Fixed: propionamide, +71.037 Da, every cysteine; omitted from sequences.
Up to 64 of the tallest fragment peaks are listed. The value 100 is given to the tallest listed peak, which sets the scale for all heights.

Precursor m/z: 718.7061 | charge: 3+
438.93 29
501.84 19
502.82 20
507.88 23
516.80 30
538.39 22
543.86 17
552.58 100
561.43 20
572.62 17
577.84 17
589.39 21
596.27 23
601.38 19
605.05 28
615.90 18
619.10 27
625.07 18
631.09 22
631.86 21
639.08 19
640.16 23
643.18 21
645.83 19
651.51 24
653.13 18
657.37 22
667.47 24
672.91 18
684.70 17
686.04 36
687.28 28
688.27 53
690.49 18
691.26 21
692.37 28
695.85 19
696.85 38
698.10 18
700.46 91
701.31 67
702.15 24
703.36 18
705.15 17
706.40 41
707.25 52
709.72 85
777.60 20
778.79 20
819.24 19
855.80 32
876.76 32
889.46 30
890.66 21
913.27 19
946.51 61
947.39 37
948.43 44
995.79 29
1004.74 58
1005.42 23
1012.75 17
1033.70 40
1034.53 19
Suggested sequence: NAIHDILVSSASGNSN(deam)ELALK, 60% / NAIHDILVSSASGN(deam)SNELALK, 35%
From protein: cAMP-dependent protein kinase inhibitor alpha (PKIA, P61925); Neutral mass: 2153.096 Da
Assignments, assuming the first: 438.93 -> b8 2+; 552.58 -> y11 2+ or b11-H2O 2+; 561.43 -> b11 2+; 605.05 -> b12 2+; 640.16 -> y13 2+; 688.27 -> y6; 690.49 -> b14 2+; 855.80 -> b17 2+; 889.46 -> y8; 946.51 -> y9; 947.39 -> y9 iso1; 948.43 -> b19 2+; 1004.74 -> b20 2+; 1033.70 -> y10; 1034.53 -> y10 iso1

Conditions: Sampled organism(s): Homo sapiens. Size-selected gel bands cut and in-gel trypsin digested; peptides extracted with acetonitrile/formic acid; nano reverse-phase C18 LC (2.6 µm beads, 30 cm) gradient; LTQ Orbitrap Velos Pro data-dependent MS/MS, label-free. Conditions of this sample: material: neurons. Protease: trypsin. Instrument: LTQ Orbitrap Velos, CID. Low-resolution MS/MS; allow 0.5 m/z on fragment masses.